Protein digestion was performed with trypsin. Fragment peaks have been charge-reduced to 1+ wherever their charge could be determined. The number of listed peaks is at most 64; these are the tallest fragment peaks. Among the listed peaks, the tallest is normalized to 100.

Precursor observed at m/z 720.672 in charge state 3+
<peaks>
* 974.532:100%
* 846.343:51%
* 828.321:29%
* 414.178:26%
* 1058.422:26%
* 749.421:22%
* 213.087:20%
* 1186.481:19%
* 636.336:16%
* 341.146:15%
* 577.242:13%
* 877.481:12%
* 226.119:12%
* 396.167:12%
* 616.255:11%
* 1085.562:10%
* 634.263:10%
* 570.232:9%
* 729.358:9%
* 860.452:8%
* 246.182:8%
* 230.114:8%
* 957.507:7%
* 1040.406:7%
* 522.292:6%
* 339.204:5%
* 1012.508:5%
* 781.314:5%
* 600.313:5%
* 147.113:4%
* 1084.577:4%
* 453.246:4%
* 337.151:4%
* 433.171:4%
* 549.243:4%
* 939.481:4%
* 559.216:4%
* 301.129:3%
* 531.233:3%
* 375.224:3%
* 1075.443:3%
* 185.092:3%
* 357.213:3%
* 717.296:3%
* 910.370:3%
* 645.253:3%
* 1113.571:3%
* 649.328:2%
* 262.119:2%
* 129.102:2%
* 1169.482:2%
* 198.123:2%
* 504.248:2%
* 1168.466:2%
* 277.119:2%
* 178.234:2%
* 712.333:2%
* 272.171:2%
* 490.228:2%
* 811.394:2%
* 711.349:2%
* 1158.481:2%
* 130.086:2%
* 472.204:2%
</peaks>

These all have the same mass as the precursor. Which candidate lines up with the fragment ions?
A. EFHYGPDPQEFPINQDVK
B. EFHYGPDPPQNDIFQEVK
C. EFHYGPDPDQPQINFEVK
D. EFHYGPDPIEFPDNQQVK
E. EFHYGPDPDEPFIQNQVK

C

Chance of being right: 99%
Marked peaks: y1 at 147.113, y2 at 246.182, y3 at 375.224, y4 at 522.292, y5 at 636.336, y6 at 749.421, y7 at 877.481, y8 at 974.532, b2 at 277.119, b3 at 414.178, b4 at 577.242, b5 at 634.263, b7 at 846.343, b8 2+ at 472.204, b9 at 1058.422, b10 at 1186.481, y1-H2O at 129.102, y1-NH3 at 130.086, y3-H2O at 357.213, y7-NH3 at 860.452, y8-NH3 at 957.507, y9-H2O at 1084.577, y9-NH3 at 1085.562, y10-H2O 2+ at 600.313, y11-NH3 2+ at 649.328, b3-H2O at 396.167, b5-H2O at 616.255, b9-H2O at 1040.406, b10-H2O at 1168.466, a4 at 549.243, a10 at 1158.481, int. PD-CO at 185.092, int. QP-CO at 198.123, int. PD at 213.087, int. QP at 226.119, int. NF at 262.119, int. HY at 301.129, int. PQI at 339.204, int. PDQ at 341.146, int. YGPD at 433.171, int. PQIN at 453.246, int. NFEV at 490.228, int. INFE at 504.248, int. PQINFE at 729.358